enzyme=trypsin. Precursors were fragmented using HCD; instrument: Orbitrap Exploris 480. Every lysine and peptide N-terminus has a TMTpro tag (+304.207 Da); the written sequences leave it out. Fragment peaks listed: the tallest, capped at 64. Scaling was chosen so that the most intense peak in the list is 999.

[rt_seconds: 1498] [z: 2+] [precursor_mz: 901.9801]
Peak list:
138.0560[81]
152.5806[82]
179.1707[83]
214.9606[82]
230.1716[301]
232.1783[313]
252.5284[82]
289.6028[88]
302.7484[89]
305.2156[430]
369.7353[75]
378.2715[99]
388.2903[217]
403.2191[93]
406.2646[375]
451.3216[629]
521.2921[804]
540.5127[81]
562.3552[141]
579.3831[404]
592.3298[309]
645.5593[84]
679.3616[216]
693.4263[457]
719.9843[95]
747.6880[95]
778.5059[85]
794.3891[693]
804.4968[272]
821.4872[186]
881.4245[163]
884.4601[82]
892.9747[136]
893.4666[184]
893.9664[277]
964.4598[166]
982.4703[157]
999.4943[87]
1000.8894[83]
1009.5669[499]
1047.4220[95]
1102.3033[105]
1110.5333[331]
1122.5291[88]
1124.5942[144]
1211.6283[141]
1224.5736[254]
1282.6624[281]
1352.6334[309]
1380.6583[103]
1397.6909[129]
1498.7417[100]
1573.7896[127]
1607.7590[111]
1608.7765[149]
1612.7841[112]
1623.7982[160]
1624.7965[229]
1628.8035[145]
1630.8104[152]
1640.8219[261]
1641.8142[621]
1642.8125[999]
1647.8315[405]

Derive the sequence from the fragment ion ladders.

Converting the precursor at m/z 901.9801 (2+) to neutral mass gives 1801.946 Da.

From a start of water plus a proton (19.018), the y ions read from the C-terminal end:
y1 451.3216: +432.3038 = K(+304.21)
y2 579.3831: +128.0615 = Q
y3 693.4263: +114.0432 = N
y4 821.4872: +128.0609 = Q
y6 1009.5669: +188.0797 = a gap that fits G + M, or S + T (order open)
y7 1124.5942: +115.0273 = D
y8 1211.6283: +87.0341 = S
y9 1282.6624: +71.0341 = A
y10 1397.6909: +115.0285 = D
Last y ion to MH+: 405.26 = T with the terminal +304.21

For the b series, read from the N-terminus and start from a proton (1.007):
b1 406.2646: +405.2573 = T with the terminal +304.21
b2 521.2921: +115.0275 = D
b3 592.3298: +71.0377 = A
b4 679.3616: +87.0318 = S
b5 794.3891: +115.0275 = D
b6 881.4245: +87.0354 = S
b7 982.4703: +101.0458 = T
b8 1110.5333: +128.0630 = Q
b9 1224.5736: +114.0403 = N
b10 1352.6334: +128.0598 = Q
The gap from the last b ion to the whole peptide (MH+, less water) is 432.31, which corresponds to K(+304.21)

The match is the peptide TDASDSTQNQK. Its calculated mass is 1801.930 Da.

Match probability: 99%
Annotated peaks:
451.3216,y1
579.3831,y2
693.4263,y3
821.4872,y4
1009.5669,y6
1124.5942,y7
1211.6283,y8
1282.6624,y9
1397.6909,y10
406.2646,b1
521.2921,b2
592.3298,b3
679.3616,b4
794.3891,b5
881.4245,b6
982.4703,b7
1110.5333,b8
1224.5736,b9
1352.6334,b10
562.3552,y2-17
1380.6583,y10-17
964.4598,b7-18
378.2715,a1
892.9747,prec-18^2
893.4666,prec-17^2
305.2156,whole tag
893.9664,prec-17^2+i